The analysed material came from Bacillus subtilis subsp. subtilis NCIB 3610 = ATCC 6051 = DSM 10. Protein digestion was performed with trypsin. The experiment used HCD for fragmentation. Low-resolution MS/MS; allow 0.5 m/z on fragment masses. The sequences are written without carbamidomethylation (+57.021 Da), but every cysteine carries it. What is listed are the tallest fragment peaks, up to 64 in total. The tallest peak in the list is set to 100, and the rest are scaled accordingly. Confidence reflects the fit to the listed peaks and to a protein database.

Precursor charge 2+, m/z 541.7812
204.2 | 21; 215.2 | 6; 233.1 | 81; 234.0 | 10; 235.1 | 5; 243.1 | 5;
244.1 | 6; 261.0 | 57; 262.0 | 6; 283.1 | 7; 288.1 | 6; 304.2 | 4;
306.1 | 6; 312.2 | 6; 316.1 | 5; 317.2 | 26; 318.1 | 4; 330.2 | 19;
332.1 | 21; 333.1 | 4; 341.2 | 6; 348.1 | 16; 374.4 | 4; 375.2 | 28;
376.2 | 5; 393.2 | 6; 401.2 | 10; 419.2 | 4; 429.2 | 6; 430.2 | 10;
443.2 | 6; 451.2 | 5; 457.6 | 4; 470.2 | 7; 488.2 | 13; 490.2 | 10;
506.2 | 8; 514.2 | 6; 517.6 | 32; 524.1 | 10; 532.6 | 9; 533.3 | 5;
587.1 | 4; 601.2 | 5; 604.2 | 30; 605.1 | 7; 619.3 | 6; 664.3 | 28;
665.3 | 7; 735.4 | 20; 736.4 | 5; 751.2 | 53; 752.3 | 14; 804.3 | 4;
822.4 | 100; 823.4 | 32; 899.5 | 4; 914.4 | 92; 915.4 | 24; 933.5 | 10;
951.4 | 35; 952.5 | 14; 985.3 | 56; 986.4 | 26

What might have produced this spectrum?
MESAFSLLGK [firm, 99%]

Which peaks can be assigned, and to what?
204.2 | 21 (y(2)); 215.2 | 6 (unknown); 233.1 | 81 (a(2)); 234.0 | 10 (unknown); 235.1 | 5 (unknown); 243.1 | 5 (b(2)-H2O);
244.1 | 6 (unknown); 261.0 | 57 (b(2)); 262.0 | 6 (unknown); 283.1 | 7 (unknown); 288.1 | 6 (unknown); 304.2 | 4 (unknown);
306.1 | 6 (unknown); 312.2 | 6 (unknown); 316.1 | 5 (unknown); 317.2 | 26 (y(3)); 318.1 | 4 (unknown); 330.2 | 19 (b(3)-H2O);
332.1 | 21 (unknown); 333.1 | 4 (unknown); 341.2 | 6 (unknown); 348.1 | 16 (b(3)); 374.4 | 4 (unknown); 375.2 | 28 (unknown);
376.2 | 5 (unknown); 393.2 | 6 (unknown); 401.2 | 10 (b(4)-H2O); 419.2 | 4 (b(4)); 429.2 | 6 (unknown); 430.2 | 10 (y(4));
443.2 | 6 (unknown); 451.2 | 5 (unknown); 457.6 | 4 (unknown); 470.2 | 7 (unknown); 488.2 | 13 (unknown); 490.2 | 10 (unknown);
506.2 | 8 (unknown); 514.2 | 6 (unknown); 517.6 | 32 (unknown); 524.1 | 10 (unknown); 532.6 | 9 (precursor-H2O++); 533.3 | 5 (unknown);
587.1 | 4 (unknown); 601.2 | 5 (unknown); 604.2 | 30 (unknown); 605.1 | 7 (unknown); 619.3 | 6 (unknown); 664.3 | 28 (y(6));
665.3 | 7 (y(6) isotope); 735.4 | 20 (y(7)); 736.4 | 5 (y(7) isotope); 751.2 | 53 (unknown); 752.3 | 14 (unknown); 804.3 | 4 (unknown);
822.4 | 100 (y(8)); 823.4 | 32 (y(8) isotope); 899.5 | 4 (unknown); 914.4 | 92 (unknown); 915.4 | 24 (unknown); 933.5 | 10 (y(9)-H2O);
951.4 | 35 (y(9)); 952.5 | 14 (y(9) isotope); 985.3 | 56 (unknown); 986.4 | 26 (unknown)

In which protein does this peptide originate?
HTH-type transcriptional regulator YodB (yodB, O34844), residues 9 to 18.

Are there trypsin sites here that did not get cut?
No.

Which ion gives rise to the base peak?
Ion: y(8). m/z: 822.4. Corresponds to the last 8 residues (SAFSLLGK), charge 1+.

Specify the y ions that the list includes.
y2, y3, y4, y6, y7, y8 and y9.